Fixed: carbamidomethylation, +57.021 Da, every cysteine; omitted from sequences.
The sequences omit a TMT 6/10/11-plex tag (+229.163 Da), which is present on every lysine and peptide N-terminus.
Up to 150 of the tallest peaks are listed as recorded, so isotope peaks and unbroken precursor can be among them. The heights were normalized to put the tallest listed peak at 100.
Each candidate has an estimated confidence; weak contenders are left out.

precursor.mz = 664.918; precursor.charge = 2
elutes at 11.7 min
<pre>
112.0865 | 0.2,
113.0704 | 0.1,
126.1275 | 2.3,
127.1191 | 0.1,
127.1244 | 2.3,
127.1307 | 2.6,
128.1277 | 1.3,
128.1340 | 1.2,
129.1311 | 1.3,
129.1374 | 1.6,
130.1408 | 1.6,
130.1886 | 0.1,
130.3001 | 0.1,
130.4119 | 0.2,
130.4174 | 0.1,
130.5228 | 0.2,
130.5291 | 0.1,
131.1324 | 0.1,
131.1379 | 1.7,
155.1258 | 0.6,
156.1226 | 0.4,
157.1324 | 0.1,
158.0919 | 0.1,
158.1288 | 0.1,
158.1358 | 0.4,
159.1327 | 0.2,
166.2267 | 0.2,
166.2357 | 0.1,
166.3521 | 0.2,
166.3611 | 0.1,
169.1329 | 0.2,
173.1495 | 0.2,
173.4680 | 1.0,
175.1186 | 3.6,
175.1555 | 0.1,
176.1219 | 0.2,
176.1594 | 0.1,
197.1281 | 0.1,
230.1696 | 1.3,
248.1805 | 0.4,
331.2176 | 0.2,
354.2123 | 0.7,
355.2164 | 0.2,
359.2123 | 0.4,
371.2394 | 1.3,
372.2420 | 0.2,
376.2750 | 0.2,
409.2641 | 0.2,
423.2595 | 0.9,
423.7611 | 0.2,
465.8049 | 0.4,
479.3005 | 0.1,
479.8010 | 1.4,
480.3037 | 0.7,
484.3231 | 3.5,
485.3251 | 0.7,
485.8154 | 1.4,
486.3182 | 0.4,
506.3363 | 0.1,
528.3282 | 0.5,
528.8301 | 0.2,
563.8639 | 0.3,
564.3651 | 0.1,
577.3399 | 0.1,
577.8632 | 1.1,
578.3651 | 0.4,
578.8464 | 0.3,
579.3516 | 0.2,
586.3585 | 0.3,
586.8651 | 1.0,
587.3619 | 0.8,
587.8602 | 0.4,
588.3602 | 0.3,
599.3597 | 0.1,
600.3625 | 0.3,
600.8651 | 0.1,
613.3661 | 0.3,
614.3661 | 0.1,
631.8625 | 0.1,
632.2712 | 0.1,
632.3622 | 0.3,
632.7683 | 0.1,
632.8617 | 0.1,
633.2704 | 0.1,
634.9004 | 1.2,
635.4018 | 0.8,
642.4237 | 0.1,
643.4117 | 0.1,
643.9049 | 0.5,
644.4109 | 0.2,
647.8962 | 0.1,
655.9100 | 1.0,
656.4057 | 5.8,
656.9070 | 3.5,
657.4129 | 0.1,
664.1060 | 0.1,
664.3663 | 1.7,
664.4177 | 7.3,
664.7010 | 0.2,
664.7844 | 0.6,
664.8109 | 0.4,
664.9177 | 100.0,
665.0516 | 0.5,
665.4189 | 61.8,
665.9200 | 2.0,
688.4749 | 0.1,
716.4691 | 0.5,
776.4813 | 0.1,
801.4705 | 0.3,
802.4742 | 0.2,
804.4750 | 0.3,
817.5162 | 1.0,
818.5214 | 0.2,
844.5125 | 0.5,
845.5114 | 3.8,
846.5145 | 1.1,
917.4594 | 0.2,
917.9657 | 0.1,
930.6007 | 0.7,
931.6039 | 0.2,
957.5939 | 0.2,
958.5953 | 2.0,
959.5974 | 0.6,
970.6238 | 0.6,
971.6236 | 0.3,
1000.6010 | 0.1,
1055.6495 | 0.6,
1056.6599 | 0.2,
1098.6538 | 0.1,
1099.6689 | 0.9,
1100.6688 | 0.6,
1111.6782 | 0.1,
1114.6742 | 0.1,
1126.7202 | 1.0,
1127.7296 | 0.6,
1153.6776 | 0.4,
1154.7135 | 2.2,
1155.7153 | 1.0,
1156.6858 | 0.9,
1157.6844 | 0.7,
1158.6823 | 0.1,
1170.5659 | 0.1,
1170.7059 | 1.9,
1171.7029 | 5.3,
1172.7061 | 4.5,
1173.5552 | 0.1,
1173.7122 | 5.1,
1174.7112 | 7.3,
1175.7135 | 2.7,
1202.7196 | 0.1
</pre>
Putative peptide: EKEIPVR
How sure: 0.99
PTMs: only the fixed ones
Matched intensity: 79%
Cleavages seen: 6 of 6
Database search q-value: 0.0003
Taxon: Chaetomium thermophilum
Precursor neutral mass: 1327.821 Da
Marked peaks: prec^2+ = 664.9177; prec^2+ M+1 = 665.4189; prec-NH3^2+ = 656.4057; b3 = 845.5114; y1 = 175.1186; y4 = 484.3231; prec-NH3^2+ M+1 = 656.9070; reporter ion = 127.1307; reporter ion = 127.1244; reporter ion = 126.1275; b6 = 1154.7135; prec^2+ M+2 = 665.9200; b4 = 958.5953; reporter ion = 131.1379; reporter ion = 130.1408; reporter ion = 129.1374; b4^2+ = 479.8010; y6^2+ = 485.8154; reporter ion = 128.1277; intact tag = 230.1696; reporter ion = 129.1311; y3 = 371.2394; reporter ion = 128.1340; b6^2+ = 577.8632; b3 M+1 = 846.5145; a6 = 1126.7202; b6 M+1 = 1155.7153; prec-H2O^2+ = 655.9100; a3 = 817.5162; b4^2+ M+1 = 480.3037; y3-NH3 = 354.2123; y4 M+1 = 485.3251; a4 = 930.6007; y6 = 970.6238; b4 M+1 = 959.5974; b5 = 1055.6495; a6 M+1 = 1127.7296; b2 = 716.4691; b5^2+ = 528.3282; y6^2+ M+1 = 486.3182; b1 = 359.2123; b6^2+ M+1 = 578.3651; y6 M+1 = 971.6236; y5 = 613.3661; b5^2+ M+1 = 528.8301; a3 M+1 = 818.5214; a1 = 331.2176; a4 M+1 = 931.6039; b5 M+1 = 1056.6599; internal PV-CO = 169.1329; y3 M+1 = 372.2420; immonium R-NH3 = 112.0865; y3-NH3 M+1 = 355.2164; y1 M+1 = 176.1219; prec-NH3^2+ M+2 = 657.4129; y5 M+1 = 614.3661; y1-NH3 = 158.0919; reporter ion = 127.1191; internal PV = 197.1281; reporter ion = 131.1324; a2 = 688.4749

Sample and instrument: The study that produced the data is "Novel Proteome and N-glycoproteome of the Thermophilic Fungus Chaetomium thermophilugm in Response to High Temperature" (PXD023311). organism=Thermochaetoides thermophila. Recorded for this sample: strain: CGMCC 3.17990; material: mycelium; medium: CCM medium; time: 3 days growth; temperature: 30, 50 and 55 °C mixed in one TMT set; fraction: 18. Digestion enzyme: trypsin. The measurements used Q Exactive Plus as the mass spectrometer and HCD for fragmentation.